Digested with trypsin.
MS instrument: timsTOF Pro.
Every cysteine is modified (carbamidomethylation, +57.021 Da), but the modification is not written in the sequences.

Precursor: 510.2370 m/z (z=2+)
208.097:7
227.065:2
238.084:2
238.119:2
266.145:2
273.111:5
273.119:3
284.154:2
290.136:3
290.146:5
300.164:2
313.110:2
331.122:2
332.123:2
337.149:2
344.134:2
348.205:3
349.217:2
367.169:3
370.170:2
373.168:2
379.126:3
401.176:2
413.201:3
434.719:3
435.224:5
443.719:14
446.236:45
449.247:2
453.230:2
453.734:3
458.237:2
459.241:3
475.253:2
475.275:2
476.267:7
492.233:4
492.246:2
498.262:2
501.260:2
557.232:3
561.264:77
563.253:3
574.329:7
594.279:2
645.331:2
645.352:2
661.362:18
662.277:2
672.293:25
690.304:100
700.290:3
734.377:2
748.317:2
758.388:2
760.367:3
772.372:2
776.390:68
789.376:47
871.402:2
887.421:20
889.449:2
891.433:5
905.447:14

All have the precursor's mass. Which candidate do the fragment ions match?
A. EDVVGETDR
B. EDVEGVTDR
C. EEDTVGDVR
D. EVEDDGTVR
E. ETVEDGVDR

E, which is ETVEDGVDR. How many b and y ions does each candidate match? 1 for A, 1 for B, 1 for C, 0 for D and 5 for E.

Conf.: confident
Annotation: 290.146 -> y2 | 446.236 -> y4 | 561.264 -> y5 | 690.304 -> y6 | 789.376 -> y7 | 273.119 -> y2-NH3 | 672.293 -> y6-H2O